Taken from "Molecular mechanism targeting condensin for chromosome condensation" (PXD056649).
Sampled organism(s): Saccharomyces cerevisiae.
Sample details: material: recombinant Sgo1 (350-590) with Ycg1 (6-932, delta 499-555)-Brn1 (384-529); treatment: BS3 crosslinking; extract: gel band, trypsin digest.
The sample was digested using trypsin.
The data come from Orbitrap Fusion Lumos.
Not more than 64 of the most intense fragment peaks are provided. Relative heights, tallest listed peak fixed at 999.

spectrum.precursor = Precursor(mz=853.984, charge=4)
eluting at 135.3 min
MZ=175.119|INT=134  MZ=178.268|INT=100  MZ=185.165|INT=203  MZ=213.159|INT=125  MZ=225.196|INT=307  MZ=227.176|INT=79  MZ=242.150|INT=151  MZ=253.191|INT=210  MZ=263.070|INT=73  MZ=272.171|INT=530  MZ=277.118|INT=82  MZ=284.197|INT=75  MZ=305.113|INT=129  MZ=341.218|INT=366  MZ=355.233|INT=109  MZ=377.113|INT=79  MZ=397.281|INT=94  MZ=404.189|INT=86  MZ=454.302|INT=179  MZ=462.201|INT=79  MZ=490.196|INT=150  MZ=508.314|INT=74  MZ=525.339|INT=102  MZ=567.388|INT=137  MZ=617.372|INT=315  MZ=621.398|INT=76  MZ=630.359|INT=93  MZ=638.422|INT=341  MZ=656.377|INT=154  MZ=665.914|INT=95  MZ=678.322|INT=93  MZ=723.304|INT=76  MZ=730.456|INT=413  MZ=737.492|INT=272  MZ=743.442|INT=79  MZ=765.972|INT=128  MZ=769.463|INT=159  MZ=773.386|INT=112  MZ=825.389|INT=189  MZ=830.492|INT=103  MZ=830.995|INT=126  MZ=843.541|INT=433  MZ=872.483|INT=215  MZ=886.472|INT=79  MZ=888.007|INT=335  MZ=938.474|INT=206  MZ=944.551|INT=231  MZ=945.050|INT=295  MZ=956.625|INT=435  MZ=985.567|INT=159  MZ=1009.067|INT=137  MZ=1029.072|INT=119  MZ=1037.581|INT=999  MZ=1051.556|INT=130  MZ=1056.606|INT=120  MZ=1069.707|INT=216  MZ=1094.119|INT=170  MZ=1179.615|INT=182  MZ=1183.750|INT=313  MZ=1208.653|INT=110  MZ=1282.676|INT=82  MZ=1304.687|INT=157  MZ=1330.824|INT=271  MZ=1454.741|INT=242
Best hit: VLQLLAVIM[+15.9949]DNIGEIDESLFNLLILSLNKR [99%]
Modified residues: oxidation on M9
Formula: C154H262N38O46S
Share of listed intensity explained: 65%
Backbone bonds with an ion: 22 of 29
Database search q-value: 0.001
Source protein: Condensin complex subunit 3 (YCG1, Q06680)
Organism: Saccharomyces cerevisiae
Order taken from the database: V1-L2, I8-M9, D10-N11, S18-L19, S26-K29
Matched peaks:
ion	m/z
y1	175.119
a2	185.165
b2	213.159
int LL	227.176
int LQ	242.150
int M[+15.9949]D	263.070
int LAV	284.197
b3	341.218
int LQL	355.233
int M[+15.9949]DN	377.113
int LLAV	397.281
b4	454.302
int IM[+15.9949]DN	490.196
b5	567.388
y5	617.372
b6-NH3	621.398
b6	638.422
y11++	665.914
y6	730.456
b7	737.492
y13++	765.972
y14++	830.492
y14++ isotope	830.995
y7	843.541
y15++	888.007
y16++	944.551
y16++ isotope	945.050
y8	956.625
y17++	1009.067
y18-NH3++	1029.072
y18++	1037.581
y9	1069.707
y19++	1094.119
y10	1183.750
y21++	1208.653
y11	1330.824